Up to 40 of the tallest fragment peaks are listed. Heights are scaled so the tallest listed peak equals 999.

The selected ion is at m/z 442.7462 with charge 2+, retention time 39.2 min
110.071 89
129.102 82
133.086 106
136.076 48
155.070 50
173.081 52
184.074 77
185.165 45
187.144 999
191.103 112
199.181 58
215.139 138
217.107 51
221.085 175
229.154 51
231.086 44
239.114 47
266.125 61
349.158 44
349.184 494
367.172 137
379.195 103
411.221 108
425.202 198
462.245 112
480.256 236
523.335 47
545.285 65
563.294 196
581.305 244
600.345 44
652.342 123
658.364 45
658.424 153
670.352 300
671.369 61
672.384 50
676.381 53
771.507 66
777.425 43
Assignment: TLAGHTLTA
Conf.: 0.99
Mods: none | Mass error: +1.7 ppm | Share of listed intensity explained: 55% | Bond coverage: 4 of 8 | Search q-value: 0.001 | Protein's organism: Homo sapiens | Neutral mass: 883.478 Da | Order not fixed by the main ion series: T1-L2, A3-H5, T8-A9
Matched peaks: 191.103 y2 | 670.352 y7 | 215.139 b2 | 480.256 b5 | 581.305 b6 | 652.342 y7-H2O | 462.245 b5-H2O | 563.294 b6-H2O | 676.381 b7-H2O | 777.425 b8-H2O | 187.144 a2 | 239.114 internal HT | 266.125 internal AGH | 367.172 internal AGHT | 110.071 imm H

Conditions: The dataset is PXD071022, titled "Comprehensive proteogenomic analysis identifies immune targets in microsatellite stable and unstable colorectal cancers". The biological source of the sample is Homo sapiens. Experimental condition: material: primary tumor tissue (colon); clinical group: colorectal adenocarcinoma; extract: HLA class I peptides (W6/32 immunoprecipitation). Protease digestion: not performed. Instrument | Orbitrap Ascend.